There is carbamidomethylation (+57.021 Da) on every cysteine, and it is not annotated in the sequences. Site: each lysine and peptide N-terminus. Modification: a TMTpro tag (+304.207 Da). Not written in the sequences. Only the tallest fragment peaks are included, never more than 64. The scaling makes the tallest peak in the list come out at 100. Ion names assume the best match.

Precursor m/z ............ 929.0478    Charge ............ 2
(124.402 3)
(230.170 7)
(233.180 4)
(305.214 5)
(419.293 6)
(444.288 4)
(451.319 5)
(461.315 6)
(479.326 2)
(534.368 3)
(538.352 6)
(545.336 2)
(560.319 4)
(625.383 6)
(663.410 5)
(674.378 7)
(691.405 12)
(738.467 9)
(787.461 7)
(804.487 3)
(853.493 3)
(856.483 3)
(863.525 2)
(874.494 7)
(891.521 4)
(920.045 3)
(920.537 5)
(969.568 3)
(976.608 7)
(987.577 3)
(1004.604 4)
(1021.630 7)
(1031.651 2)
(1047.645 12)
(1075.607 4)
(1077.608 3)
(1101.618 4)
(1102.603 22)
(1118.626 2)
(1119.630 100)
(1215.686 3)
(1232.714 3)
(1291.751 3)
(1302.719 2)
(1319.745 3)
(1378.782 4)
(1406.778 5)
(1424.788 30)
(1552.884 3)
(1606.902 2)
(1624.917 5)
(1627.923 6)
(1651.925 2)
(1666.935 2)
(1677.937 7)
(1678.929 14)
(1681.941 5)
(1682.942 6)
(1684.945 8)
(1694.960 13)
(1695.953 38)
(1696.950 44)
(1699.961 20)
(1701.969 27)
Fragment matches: {"y1 +K": 451.319, "y2 +S": 538.352, "y3 +S": 625.383, "y4 +I": 738.467, "y5 +D": 853.493, "b1 +R": 461.315, "b3 +TE": 691.405, "b4 +L": 804.487, "b5 +S": 891.521, "b6 +I": 1004.604, "b7 +D": 1119.630, "b7²⁺": 560.319, "b8 +I": 1232.714, "b9 +S": 1319.745, "b10 +S": 1406.778, "y10-H2O": 1378.782, "b2-NH3": 545.336, "b3-NH3": 674.378, "b4-NH3": 787.461, "b5-NH3": 874.494, "b6-NH3": 987.577, "b7-H2O": 1101.618, "b7-NH3": 1102.603, "b8-NH3": 1215.686, "b9-NH3": 1302.719, "a2": 534.368, "a3": 663.410, "a5": 863.525, "a6": 976.608, "a9": 1291.751, "precursor-H2O²⁺": 920.045, "precursor-NH3²⁺": 920.537, "whole tag": 305.214}
Interpretation: RTELSIDISSK
How sure: confident, 99%
Precursor error: -2.9 ppm; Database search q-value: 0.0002; Measured neutral mass: 1856.081 Da; Residues whose order the peaks leave open: T2-E3

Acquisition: The sample comes from Homo sapiens. The study tests whether the multi-kinase inhibitor Regorafenib acts through DHODH inhibition in neuroblastoma. Proteomes of SK-N-BE(2)C cells treated with Regorafenib or DMSO were compared with DHODH shRNA knockdown and LacZ control cells, three biological replicates each. All samples were multiplexed in one TMTpro 18-plex set and fractionated. Recorded for this sample: strain: SK-N-BE(2)C; material: cells; medium: DMEM with 10% fetal bovine serum; mixed conditions: Regorafenib vs DMSO vehicle, DHODH shRNA knockdown vs LacZ control; fraction: fraction 7. Proteins were cut into peptides with trypsin. The measurements used Orbitrap Fusion Lumos as the mass spectrometer and HCD for fragmentation.